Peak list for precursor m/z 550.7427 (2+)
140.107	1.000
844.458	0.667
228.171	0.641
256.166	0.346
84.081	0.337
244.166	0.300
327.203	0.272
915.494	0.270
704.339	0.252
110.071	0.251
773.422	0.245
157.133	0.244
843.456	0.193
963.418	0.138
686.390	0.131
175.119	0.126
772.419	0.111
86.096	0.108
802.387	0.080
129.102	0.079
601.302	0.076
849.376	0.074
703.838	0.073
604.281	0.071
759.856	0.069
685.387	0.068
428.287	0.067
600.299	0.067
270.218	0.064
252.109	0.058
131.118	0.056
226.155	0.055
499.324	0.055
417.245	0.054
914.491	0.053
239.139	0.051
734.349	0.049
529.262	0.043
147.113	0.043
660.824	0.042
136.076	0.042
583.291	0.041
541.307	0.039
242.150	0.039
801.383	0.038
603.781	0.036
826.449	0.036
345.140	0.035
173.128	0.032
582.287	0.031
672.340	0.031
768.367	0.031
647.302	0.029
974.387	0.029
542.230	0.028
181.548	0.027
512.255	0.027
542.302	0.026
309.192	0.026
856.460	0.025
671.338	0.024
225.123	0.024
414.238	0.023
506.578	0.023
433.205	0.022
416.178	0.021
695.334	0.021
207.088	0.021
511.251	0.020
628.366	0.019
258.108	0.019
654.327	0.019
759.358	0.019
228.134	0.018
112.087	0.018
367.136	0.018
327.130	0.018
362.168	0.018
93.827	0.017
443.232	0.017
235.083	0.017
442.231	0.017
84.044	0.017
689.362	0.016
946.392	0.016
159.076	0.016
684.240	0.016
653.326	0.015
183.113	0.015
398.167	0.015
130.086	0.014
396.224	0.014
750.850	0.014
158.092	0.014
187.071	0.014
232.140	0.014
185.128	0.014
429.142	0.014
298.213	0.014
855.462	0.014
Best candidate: HNDMADLER
Probability correct: 90%
Molecular formula: C43H69N15O17S
Theoretical neutral mass: 1099.4717 Da
Share of listed intensity explained: 12%
Cleavages seen: 5 of 8
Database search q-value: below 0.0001
Protein match: Serine palmitoyltransferase 1 (SPTLC1, O15269)
Species: Homo sapiens
Neutral mass: 1099.471 Da
Residues whose order the peaks leave open: M4-D6, L7-E8
Identified fragments:
mz,ion
84.044,immonium E-H2O
86.096,immonium L/I
110.071,immonium H
112.087,immonium R-NH3
158.092,y1-NH3
175.119,y1
235.083,b2-NH3
252.109,b2
367.136,b3
417.245,y3
542.230,precursor-NH3++
684.240,b6
734.349,y6
849.376,y7
946.392,y8-NH3
963.418,y8

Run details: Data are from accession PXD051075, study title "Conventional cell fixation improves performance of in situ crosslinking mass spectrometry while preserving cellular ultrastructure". The study covers Escherichia coli and Homo sapiens. The sample: strain: A549; material: cells; treatment: 4% formaldehyde fixation; dose: 1 mM labeling reagent; time: 30 min labeling; medium: Ham's F-12K with 10% FBS. Digested with trypsin. Recorded with HCD fragmentation (instrument: Orbitrap Eclipse).